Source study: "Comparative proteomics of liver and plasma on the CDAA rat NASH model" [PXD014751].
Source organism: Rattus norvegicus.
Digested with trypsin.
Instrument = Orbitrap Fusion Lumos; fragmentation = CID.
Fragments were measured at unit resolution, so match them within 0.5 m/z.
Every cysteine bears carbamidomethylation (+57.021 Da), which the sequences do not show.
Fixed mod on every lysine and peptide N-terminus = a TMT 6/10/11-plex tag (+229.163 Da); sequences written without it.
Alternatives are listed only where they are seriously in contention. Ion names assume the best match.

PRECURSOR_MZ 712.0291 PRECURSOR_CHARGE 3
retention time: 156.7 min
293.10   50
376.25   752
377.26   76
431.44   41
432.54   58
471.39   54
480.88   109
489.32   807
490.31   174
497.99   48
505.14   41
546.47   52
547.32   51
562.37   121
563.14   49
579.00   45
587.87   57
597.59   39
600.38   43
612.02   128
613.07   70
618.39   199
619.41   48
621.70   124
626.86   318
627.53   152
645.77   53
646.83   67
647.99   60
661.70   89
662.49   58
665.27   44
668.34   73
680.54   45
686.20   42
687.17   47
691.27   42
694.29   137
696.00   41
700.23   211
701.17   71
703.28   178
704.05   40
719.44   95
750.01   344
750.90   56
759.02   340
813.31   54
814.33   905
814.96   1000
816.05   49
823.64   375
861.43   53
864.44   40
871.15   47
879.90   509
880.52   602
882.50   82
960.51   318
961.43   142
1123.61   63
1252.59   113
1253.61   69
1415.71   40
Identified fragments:
- 376.25: y1
- 377.26: y1 M+1
- 471.39: y2-H2O
- 480.88: b7++
- 489.32: y2
- 562.37: b8++
- 587.87: y7++
- 600.38: y3-H2O
- 618.39: y3
- 619.41: y3 M+1
- 626.86: b9++
- 719.44: y4
- 750.01: b11-H2O++
- 759.02: b11++
- 814.33: b12-H2O++
- 823.64: b12++
- 861.43: b6
- 864.44: y5-H2O
- 879.90: b13++
- 882.50: y5
- 960.51: b7
- 961.43: b7 M+1
- 1123.61: b8
- 1252.59: b9
- 1253.61: b9 M+1
- 1415.71: b10
Peptide: EMGEQGVYEYTELK
Match probability: 99%
PTMs: only the fixed ones | Calculated mass: 2133.0706 Da | Matched intensity: 59% | Cleavages seen: 8 of 13 | Precursor neutral mass: 2133.065 Da | Order not fixed by the main ion series: E1-G6